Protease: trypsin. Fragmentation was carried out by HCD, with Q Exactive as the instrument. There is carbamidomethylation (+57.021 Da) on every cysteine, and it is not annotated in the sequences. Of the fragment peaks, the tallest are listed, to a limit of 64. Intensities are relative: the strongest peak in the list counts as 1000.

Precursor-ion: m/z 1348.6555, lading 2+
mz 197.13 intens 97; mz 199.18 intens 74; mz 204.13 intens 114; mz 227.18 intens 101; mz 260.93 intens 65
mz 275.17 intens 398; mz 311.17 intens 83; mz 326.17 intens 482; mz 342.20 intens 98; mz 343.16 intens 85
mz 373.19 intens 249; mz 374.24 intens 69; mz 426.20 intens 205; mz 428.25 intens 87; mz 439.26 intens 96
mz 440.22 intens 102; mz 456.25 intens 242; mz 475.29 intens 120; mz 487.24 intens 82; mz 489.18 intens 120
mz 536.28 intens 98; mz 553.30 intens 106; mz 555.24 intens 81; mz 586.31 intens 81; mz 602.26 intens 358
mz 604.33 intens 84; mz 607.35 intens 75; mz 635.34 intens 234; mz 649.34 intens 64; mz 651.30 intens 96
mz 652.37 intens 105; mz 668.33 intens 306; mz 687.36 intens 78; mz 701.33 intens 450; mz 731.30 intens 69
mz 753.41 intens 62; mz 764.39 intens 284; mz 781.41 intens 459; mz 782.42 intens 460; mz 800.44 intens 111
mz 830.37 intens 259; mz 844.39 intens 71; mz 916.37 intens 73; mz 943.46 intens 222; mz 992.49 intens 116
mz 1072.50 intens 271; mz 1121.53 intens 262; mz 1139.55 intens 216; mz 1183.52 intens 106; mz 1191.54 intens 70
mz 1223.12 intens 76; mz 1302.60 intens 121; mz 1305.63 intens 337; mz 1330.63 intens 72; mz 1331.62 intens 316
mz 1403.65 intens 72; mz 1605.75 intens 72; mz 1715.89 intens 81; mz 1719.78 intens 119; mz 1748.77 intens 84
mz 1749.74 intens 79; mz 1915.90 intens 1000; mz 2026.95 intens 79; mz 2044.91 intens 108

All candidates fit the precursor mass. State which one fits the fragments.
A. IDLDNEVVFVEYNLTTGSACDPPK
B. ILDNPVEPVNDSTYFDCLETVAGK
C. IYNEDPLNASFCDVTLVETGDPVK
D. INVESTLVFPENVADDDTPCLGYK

Answer: B
The matched b and y ions number 2 for A, 19 for B, 0 for C and 2 for D.

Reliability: 0.99
What each peak is: 204.13 -> y_2, 275.17 -> y_3, 374.24 -> y_4, 475.29 -> y_5, 604.33 -> y_6, 992.49 -> y_9, 1139.55 -> y_10, 1302.60 -> y_11, 1403.65 -> y_12, 1719.78 -> y_15, 1915.90 -> y_17, 2044.91 -> y_18, 1072.50 -> y_19 2+, 227.18 -> b_2, 342.20 -> b_3, 456.25 -> b_4, 553.30 -> b_5, 652.37 -> b_6, 781.41 -> b_7, 586.31 -> y_6-H2O, 1121.53 -> y_10-H2O, 536.28 -> b_5-NH3, 635.34 -> b_6-NH3, 764.39 -> b_7-NH3, 199.18 -> a_2, 428.25 -> a_4, 753.41 -> a_7, 197.13 -> internal PV, 311.17 -> internal NPV, 326.17 -> internal PVE, 343.16 -> internal LDN, 426.20 -> internal DNPV, 440.22 -> internal LDNP, 782.42 -> b_7 isotope